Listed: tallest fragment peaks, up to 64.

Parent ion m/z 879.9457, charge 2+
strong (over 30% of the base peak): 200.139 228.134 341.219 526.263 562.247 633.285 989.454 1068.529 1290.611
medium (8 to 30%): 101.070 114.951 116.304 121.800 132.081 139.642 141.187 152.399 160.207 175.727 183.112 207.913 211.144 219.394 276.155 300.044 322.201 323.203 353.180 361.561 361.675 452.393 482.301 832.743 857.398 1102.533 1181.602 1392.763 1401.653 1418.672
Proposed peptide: NLLQSTLDQLAGNDEK
Confidence: near certain
Runners-up: nothing close
PTMs: none
Chemical formula: C73H123N21O29
Calculated monoisotopic mass: 1757.8796 Da
Peptide ends: one end was not made by the enzyme
Residues whose order the peaks leave open: N1-L2, S5-T6, D8-L10, G12-D14, E15-K16
What each peak is: 101.070 is immonium Q | 200.139 is a2 | 228.134 is b2 | 276.155 is y2 | 323.203 is b3-H2O | 341.219 is b3 | 562.247 is y5 | 633.285 is y6 | 857.398 is y8-NH3 | 989.454 is y9 | 1102.533 is y10 | 1290.611 is y12 | 1401.653 is y13-NH3 | 1418.672 is y13

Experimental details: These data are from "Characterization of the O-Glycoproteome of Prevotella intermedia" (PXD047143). The sample originates from Prevotella intermedia ATCC 25611 = DSM 20706. Conditions of this sample: strain: ATCC 25611. Proteins were digested with trypsin. Instrument of acquisition: Orbitrap Fusion Lumos.